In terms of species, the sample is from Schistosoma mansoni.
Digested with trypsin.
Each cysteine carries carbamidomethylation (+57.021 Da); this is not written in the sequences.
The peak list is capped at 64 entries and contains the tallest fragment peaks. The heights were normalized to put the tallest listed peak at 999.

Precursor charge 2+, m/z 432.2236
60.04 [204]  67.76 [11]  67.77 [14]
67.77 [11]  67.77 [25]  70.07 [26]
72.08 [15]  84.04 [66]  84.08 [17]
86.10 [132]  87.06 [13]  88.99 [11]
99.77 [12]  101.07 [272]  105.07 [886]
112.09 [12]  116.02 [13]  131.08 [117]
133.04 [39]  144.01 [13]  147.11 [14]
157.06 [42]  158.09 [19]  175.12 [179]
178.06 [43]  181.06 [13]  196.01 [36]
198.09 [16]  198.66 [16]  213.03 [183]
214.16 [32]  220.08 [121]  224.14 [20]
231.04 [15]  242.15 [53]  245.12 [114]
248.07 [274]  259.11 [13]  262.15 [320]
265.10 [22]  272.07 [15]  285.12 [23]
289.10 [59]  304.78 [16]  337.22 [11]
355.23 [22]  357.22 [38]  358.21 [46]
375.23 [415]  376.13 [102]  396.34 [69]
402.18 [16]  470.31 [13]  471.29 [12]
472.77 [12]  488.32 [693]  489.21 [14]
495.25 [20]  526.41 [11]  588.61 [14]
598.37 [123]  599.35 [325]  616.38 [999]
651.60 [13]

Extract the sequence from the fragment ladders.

Precursor at m/z 432.2236 and 2+, hence neutral mass 862.433 Da.

Beginning at water plus a proton (19.018), read the y ions from the C-terminus:
y1 175.12: +156.10 = R
y2 262.15: +87.03 = S
y3 375.23: +113.08 = L/I
y4 488.32: +113.09 = L/I
y5 616.38: +128.06 = Q
Going from the last y ion to the whole peptide (MH+): 247.06 = perhaps C(+57.02) + S (order unknown)

b series (read from the N-terminus; start 1.007, a proton):
b2 248.07: +247.06 = perhaps C(+57.02) + S (order unknown)
b3 376.13: +128.06 = Q
b4 489.21: +113.08 = L/I
MH+ less water exceeds the last b ion by 356.22, corresponding to a gap, not read here

The steps fix <gap 247.06>QLLSR, where a mass stands for residues that they leave open. I and L are not distinguished.

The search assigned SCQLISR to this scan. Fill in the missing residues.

- SC(cam): calculated 247.063, observed 247.06
Peptide mass: 862.433 Da (calculated).

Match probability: 99%
Fragment matches:
a(1) 60.04
immonium Q-NH3 84.04
immonium L/I 86.10
immonium Q 101.07
immonium R-NH3 112.09
immonium C(cam) 133.04
y(1)-NH3 158.09
y(1) 175.12
int. QL-CO 214.16
a(2) 220.08
int. QL 242.15
y(2)-NH3 245.12
b(2) 248.07
y(2) 262.15
int. CQ 289.10
int. QLI 355.23
y(3)-H2O 357.22
y(3)-NH3 358.21
y(3) 375.23
b(3) 376.13
int. CQL 402.18
y(4)-H2O 470.31
y(4)-NH3 471.29
y(4) 488.32
b(4) 489.21
y(5)-H2O 598.37
y(5)-NH3 599.35
y(5) 616.38